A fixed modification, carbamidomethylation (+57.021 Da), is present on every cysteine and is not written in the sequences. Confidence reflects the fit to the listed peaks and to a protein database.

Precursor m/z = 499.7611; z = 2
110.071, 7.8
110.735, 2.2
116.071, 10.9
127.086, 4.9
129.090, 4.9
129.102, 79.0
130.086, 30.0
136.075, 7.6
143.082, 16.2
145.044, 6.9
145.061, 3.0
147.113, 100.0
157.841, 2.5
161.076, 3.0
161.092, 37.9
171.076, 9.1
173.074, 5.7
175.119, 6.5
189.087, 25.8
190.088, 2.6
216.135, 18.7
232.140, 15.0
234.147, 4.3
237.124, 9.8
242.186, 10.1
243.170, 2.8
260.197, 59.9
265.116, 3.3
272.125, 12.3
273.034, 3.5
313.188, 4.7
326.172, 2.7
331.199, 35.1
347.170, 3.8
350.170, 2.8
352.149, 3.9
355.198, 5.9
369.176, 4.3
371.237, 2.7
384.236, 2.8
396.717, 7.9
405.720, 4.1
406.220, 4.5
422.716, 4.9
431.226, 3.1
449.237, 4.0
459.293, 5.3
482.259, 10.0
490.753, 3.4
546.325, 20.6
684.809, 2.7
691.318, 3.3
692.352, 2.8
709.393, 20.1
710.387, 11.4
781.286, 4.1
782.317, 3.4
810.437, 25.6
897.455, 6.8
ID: TSTYSKPSK
Confidence in the match: very high
PTMs: none | Calculated monoisotopic mass: 997.5080 Da | Share of listed intensity explained: 66% | Cleavages seen: 8 of 8 | Neutral mass: 997.508 Da
Peak labels: 147.113 [y1] | 234.147 [y2] | 331.199 [y3] | 459.293 [y4] | 546.325 [y5] | 709.393 [y6] | 355.198 [y6^2] | 810.437 [y7] | 405.720 [y7^2] | 449.237 [y8^2] | 189.087 [b2] | 129.102 [y1-18] | 130.086 [y1-17] | 216.135 [y2-18] | 313.188 [y3-18] | 396.717 [y7-18^2] | 171.076 [b2-18] | 272.125 [b3-18] | 161.092 [a2] | 490.753 [precursor-18^2] | 237.124 [int TY-28] | 265.116 [int TY] | 352.149 [int STY] | 136.075 [Imm-Y]

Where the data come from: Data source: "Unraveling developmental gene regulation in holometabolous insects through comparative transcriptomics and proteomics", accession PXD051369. Sample: Bombyx mori. Sample conditions: material: whole animal; time: egg, freshly laid (white); stage: egg. Proteolytic enzyme: trypsin. The spectra come from Orbitrap Exploris 480, and fragmentation was by HCD.